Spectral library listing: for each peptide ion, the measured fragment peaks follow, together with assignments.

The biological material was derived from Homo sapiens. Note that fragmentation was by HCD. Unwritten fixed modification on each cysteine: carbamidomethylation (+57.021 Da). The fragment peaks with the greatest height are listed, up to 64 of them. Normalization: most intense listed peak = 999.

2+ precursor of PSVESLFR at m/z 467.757
mass=860.409, height=19
mass=847.436, height=41
mass=837.457, height=999 <y(7)>
mass=821.414, height=48
mass=819.445, height=69 <y(7)-H2O>
mass=750.424, height=509 <y(6)>
mass=697.342, height=74
mass=690.368, height=138
mass=651.354, height=413 <y(5)>
mass=634.341, height=34
mass=633.342, height=33 <y(5)-H2O>
mass=598.273, height=351
mass=581.247, height=21
mass=577.278, height=92
mass=543.248, height=41
mass=522.311, height=284 <y(4)>
mass=505.291, height=12
mass=435.276, height=40 <y(3)>
mass=435.207, height=102
mass=422.933, height=15
mass=418.250, height=19 <y(3)-NH3>
mass=417.197, height=15
mass=414.205, height=23
mass=413.209, height=26 <b(4)>
mass=403.196, height=24
mass=391.198, height=19
mass=385.173, height=14
mass=364.945, height=23
mass=358.165, height=18
mass=322.190, height=33 <y(2)>
mass=316.154, height=31 <int SVE>
mass=312.158, height=16
mass=306.164, height=162
mass=305.165, height=53 <y(2)-NH3>
mass=304.133, height=17
mass=293.116, height=37
mass=289.137, height=33
mass=285.160, height=68
mass=284.164, height=27 <b(3)>
mass=276.170, height=149
mass=266.153, height=71 <b(3)-H2O>
mass=265.121, height=31
mass=259.095, height=25
mass=245.135, height=50
mass=238.158, height=17
mass=235.148, height=19
mass=229.121, height=39 <int VE>
mass=217.140, height=118
mass=201.125, height=34 <int SL>
mass=187.110, height=24 <int SV>
mass=186.090, height=27
mass=185.094, height=272 <b(2)>
mass=175.121, height=196 <y(1)>
mass=169.136, height=129
mass=167.084, height=128 <b(2)-H2O>
mass=159.115, height=47 <int SV-CO>
mass=158.094, height=83 <y(1)-NH3>
mass=157.099, height=237 <a(2)>
mass=136.078, height=275
mass=129.104, height=23
mass=120.083, height=62 <immonium F>
mass=119.051, height=22
mass=116.073, height=23
mass=112.089, height=15 <immonium R-NH3>
Confidence: confident

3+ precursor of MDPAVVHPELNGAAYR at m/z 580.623
mass=1754.002, height=42
mass=1488.559, height=36
mass=1466.949, height=34
mass=1226.648, height=41 <y(11)>
mass=1127.560, height=63 <y(10)>
mass=992.522, height=58
mass=990.503, height=433 <y(9)>
mass=856.284, height=32
mass=764.405, height=123 <y(7)>
mass=747.901, height=46
mass=747.390, height=214 <y(14) 2+>
mass=698.871, height=148 <y(13) 2+>
mass=663.354, height=54 <y(12) 2+>
mass=652.329, height=38
mass=651.317, height=52 <y(6)>
mass=564.790, height=35
mass=564.281, height=64 <y(10) 2+>
mass=555.278, height=59 <y(10)-H2O 2+>
mass=537.275, height=41 <y(5)>
mass=504.297, height=107 <int PAVVH>
mass=498.934, height=123
mass=498.608, height=64
mass=495.754, height=165 <y(9) 2+>
mass=476.298, height=40
mass=467.250, height=263
mass=465.275, height=29
mass=439.258, height=33
mass=365.698, height=41
mass=356.219, height=34
mass=354.178, height=28
mass=338.208, height=999
mass=310.212, height=503
mass=268.166, height=49 <int PAV>
mass=261.037, height=22
mass=253.130, height=59
mass=247.076, height=51 <b(2)>
mass=243.134, height=823
mass=238.283, height=22
mass=237.134, height=29
mass=235.119, height=55
mass=225.123, height=30
mass=223.912, height=24
mass=219.080, height=45 <a(2)>
mass=215.140, height=45
mass=212.103, height=46
mass=209.139, height=24
mass=201.070, height=106
mass=199.108, height=48
mass=174.058, height=56
mass=169.097, height=112
mass=167.081, height=22
mass=159.478, height=19
mass=156.077, height=25
mass=150.303, height=17
mass=141.103, height=26
mass=138.066, height=16
mass=136.076, height=17 <immonium Y>
mass=129.103, height=23
mass=127.416, height=15
mass=120.081, height=24
mass=110.072, height=141 <immonium H>
Confidence: confident

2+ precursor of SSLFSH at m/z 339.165
mass=675.358, height=11
mass=600.277, height=29
mass=590.293, height=57 <y(5)>
mass=588.325, height=18
mass=572.281, height=20 <y(5)-H2O>
mass=503.260, height=214 <y(4)>
mass=485.249, height=37 <y(4)-H2O>
mass=468.223, height=17
mass=425.261, height=47
mass=400.162, height=11
mass=393.699, height=12
mass=390.176, height=394 <y(3)>
mass=372.165, height=77 <y(3)-H2O>
mass=355.138, height=29
mass=354.156, height=24
mass=348.191, height=14 <int SLF>
mass=337.129, height=10
mass=336.144, height=19
mass=325.130, height=13
mass=312.177, height=72
mass=294.167, height=14
mass=288.203, height=10
mass=270.145, height=56 <b(3)-H2O>
mass=261.159, height=30 <int LF>
mass=253.093, height=14
mass=252.133, height=33 <y(4) 2+>
mass=243.108, height=620 <y(2)>
mass=242.149, height=25
mass=235.107, height=23 <int FS>
mass=233.164, height=58 <int LF-CO>
mass=225.098, height=396 <y(2)-H2O>
mass=224.139, height=13
mass=223.107, height=23
mass=223.082, height=11
mass=212.139, height=12
mass=208.071, height=32
mass=207.112, height=11 <int FS-CO>
mass=207.088, height=25
mass=201.123, height=49 <int SL>
mass=197.103, height=34
mass=196.072, height=14
mass=195.089, height=15
mass=187.107, height=90
mass=183.113, height=59 <int SL-H2O>
mass=179.093, height=26
mass=178.134, height=11
mass=175.119, height=70
mass=175.071, height=198 <b(2)>
mass=173.128, height=167 <int SL-CO>
mass=169.097, height=12
mass=163.097, height=11
mass=157.061, height=32 <b(2)-H2O>
mass=156.077, height=999 <y(1)>
mass=155.118, height=13
mass=147.076, height=359 <a(2)>
mass=142.086, height=17
mass=138.066, height=13 <y(1)-H2O>
mass=136.076, height=55
mass=129.102, height=20
mass=129.066, height=265
mass=127.087, height=13
mass=120.081, height=100 <immonium F>
mass=110.071, height=349 <immonium H>
Confidence: confident

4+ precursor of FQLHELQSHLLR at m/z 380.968
mass=995.573, height=37 <y(8)>
mass=866.530, height=52 <y(7)>
mass=753.443, height=71 <y(6)>
mass=736.421, height=23 <y(6)-NH3>
mass=732.370, height=24
mass=625.383, height=188 <y(5)>
mass=621.344, height=27
mass=607.376, height=22 <y(5)-H2O>
mass=604.315, height=39
mass=566.819, height=132 <y(9) 2+>
mass=538.351, height=120 <y(4)>
mass=508.257, height=20 <int QLHE>
mass=498.289, height=99 <y(8) 2+>
mass=491.231, height=61
mass=489.284, height=86 <y(8)-H2O 2+>
mass=480.772, height=20
mass=478.738, height=22
mass=464.739, height=38
mass=455.733, height=19
mass=452.923, height=438
mass=452.593, height=130
mass=446.919, height=92
mass=446.590, height=27
mass=441.245, height=20
mass=433.769, height=44 <y(7) 2+>
mass=415.910, height=83 <y(10) 3+>
mass=401.291, height=263 <y(3)>
mass=378.216, height=328 <y(9) 3+>
mass=377.224, height=18 <y(6) 2+>
mass=372.212, height=34
mass=368.714, height=61 <y(6)-NH3 2+>
mass=368.220, height=40 <y(6)-H2O 2+>
mass=366.204, height=26
mass=362.185, height=84
mass=353.185, height=20
mass=334.190, height=33
mass=313.195, height=51 <y(5) 2+>
mass=294.954, height=19
mass=288.205, height=124 <y(2)>
mass=276.137, height=52 <b(2)>
mass=269.679, height=82 <y(4) 2+>
mass=267.110, height=56 <int HE>
mass=259.111, height=29 <b(2)-NH3>
mass=251.152, height=72 <int LH>
mass=249.100, height=20 <int HE-H2O>
mass=242.152, height=23 <int QL>
mass=242.083, height=19
mass=234.126, height=29
mass=225.125, height=29
mass=224.141, height=30
mass=223.157, height=30 <int LH-CO>
mass=215.141, height=52
mass=214.157, height=42 <int QL-CO>
mass=197.131, height=68
mass=197.105, height=21
mass=196.146, height=46
mass=175.121, height=97 <y(1)>
mass=166.062, height=22
mass=165.104, height=94
mass=136.077, height=20
mass=131.050, height=44
mass=130.066, height=18
mass=120.082, height=999 <immonium F>
mass=110.073, height=269 <immonium H>
Confidence: confident